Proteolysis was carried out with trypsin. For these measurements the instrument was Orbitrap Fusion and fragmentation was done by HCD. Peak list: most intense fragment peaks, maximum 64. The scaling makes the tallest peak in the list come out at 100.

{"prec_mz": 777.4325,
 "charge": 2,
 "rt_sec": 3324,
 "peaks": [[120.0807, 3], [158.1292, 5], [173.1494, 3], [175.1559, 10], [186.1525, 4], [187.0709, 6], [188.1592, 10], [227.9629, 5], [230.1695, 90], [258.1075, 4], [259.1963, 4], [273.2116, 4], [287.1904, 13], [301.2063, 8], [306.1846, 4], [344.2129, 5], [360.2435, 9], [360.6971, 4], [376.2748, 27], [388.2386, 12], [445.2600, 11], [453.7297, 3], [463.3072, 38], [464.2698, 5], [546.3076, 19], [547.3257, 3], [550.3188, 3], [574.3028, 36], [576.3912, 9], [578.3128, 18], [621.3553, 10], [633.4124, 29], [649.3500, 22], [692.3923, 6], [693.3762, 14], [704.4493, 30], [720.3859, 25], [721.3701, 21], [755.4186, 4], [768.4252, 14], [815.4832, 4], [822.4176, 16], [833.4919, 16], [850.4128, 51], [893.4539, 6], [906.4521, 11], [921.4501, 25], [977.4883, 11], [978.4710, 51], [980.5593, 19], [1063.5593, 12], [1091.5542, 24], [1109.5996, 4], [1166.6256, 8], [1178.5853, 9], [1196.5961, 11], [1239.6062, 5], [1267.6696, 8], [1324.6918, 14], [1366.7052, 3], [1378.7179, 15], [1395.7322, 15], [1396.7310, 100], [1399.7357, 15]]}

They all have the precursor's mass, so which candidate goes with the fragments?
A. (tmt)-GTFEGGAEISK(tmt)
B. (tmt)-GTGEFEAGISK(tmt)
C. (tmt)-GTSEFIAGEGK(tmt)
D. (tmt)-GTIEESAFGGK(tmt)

B, that is, (tmt)-GTGEFEAGISK(tmt). The matched b and y ions number 12 for A, 20 for B, 6 for C and 6 for D.

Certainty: 99%
Fragment assignments: 120.0807 = imm(F); 187.0709 = internal GE; 230.1695 = tag ion; 258.1075 = internal EAG; 259.1963 = a1; 287.1904 = b1; 344.2129 = y5-NH3 2+; 360.2435 = a2; 376.2748 = y1; 388.2386 = b2; 445.2600 = b3; 463.3072 = y2; 546.3076 = a4; 574.3028 = b4; 576.3912 = y3; 633.4124 = y4; 693.3762 = a5; 704.4493 = y5; 721.3701 = b5; 768.4252 = precursor-H2O 2+; 815.4832 = y6-H2O; 822.4176 = a6; 833.4919 = y6; 850.4128 = b6; 893.4539 = a7; 921.4501 = b7; 978.4710 = b8; 980.5593 = y7; 1063.5593 = a9; 1091.5542 = b9; 1109.5996 = y8; 1166.6256 = y9; 1178.5853 = b10; 1267.6696 = y10